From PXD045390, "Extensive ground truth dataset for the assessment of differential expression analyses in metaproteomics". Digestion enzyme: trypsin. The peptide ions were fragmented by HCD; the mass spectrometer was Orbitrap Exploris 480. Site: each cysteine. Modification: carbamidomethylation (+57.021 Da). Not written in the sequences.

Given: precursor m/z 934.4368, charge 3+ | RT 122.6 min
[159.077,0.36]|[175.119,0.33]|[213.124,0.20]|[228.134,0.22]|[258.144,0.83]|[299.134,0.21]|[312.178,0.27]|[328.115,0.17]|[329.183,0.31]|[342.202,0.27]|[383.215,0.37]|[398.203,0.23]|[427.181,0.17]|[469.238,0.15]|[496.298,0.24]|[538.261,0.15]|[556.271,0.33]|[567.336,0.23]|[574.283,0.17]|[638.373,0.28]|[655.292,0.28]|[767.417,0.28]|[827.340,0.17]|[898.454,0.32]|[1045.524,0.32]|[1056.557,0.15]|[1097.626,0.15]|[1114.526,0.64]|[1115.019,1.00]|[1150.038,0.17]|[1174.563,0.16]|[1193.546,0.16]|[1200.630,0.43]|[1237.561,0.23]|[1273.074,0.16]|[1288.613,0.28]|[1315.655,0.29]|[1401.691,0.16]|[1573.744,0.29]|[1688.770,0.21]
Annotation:
175.119 → y1 +R
312.178 → y2 +H
383.215 → y3 +A
496.298 → y4 +L
567.336 → y5 +A
638.373 → y6 +A
767.417 → y7 +E
898.454 → y8 +M
1045.524 → y9 +F
1174.563 → y10 +E
1288.613 → y11 +N
1401.691 → y12 +L
1573.744 → y14 +GD
1688.770 → y15 +D
1114.526 → y20^2+
1150.038 → y21^2+ +A
1193.546 → y22^2+ +S
159.077 → b2 +TG
258.144 → b3 +V
329.183 → b4 +A
574.283 → b7 +SSA
398.203 → b5-H2O
556.271 → b7-H2O
228.134 → internal-LN
328.115 → internal-PDD
427.181 → internal-PDDV
655.292 → internal-PDDVLD
1115.019 → y20^2+ iso1
Call: TGVASSAPDDVLDGDLNEFMEAALAHR
Chance of being right: 99%
Could also be: none close
Calculated monoisotopic mass: 2800.2974 Da
Share of listed intensity explained: 77%
Bond coverage: 20 of 26
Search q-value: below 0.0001
Observed mass: 2800.289 Da